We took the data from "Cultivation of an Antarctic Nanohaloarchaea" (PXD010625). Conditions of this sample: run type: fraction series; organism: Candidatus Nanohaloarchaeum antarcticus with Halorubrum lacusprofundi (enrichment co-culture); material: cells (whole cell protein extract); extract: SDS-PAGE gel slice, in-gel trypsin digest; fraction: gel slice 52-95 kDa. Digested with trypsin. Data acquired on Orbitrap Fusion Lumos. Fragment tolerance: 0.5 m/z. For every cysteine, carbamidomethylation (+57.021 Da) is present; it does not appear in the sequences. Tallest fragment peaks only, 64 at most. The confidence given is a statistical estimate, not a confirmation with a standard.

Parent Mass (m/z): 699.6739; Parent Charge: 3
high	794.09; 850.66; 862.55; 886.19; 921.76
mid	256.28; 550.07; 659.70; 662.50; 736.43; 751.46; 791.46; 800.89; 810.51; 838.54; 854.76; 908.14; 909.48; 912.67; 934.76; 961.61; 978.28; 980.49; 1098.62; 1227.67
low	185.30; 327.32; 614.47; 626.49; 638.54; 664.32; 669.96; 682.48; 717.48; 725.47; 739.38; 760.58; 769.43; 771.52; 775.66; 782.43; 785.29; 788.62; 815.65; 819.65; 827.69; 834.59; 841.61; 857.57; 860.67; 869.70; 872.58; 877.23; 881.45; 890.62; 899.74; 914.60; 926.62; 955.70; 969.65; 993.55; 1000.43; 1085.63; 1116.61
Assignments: 256.28 (b3) | 327.32 (b4) | 550.07 (y10++) | 614.47 (y11++) | 626.49 (b7) | 662.50 (y6) | 669.96 (y12-H2O++) | 736.43 (y13++) | 791.46 (y7) | 794.09 (y14++) | 841.61 (y15-H2O++) | 850.66 (y15++) | 862.55 (y8) | 877.23 (y16-H2O++) | 886.19 (y16++) | 912.67 (y17-H2O++) | 921.76 (y17++) | 926.62 (b18++) | 961.61 (y9) | 978.28 (y18++) | 1098.62 (y10) | 1227.67 (y11)
Putative peptide: AALAALDDEEHVAESVETAR (prob. 0.99)
PTMs: none | Molecular formula: C87H141N25O35 | Theoretical neutral mass: 2096.0022 Da | Precursor mass error: -1.1 ppm | Cleavages seen: 13 of 19 | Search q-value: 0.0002 | Observed mass: 2096.000 Da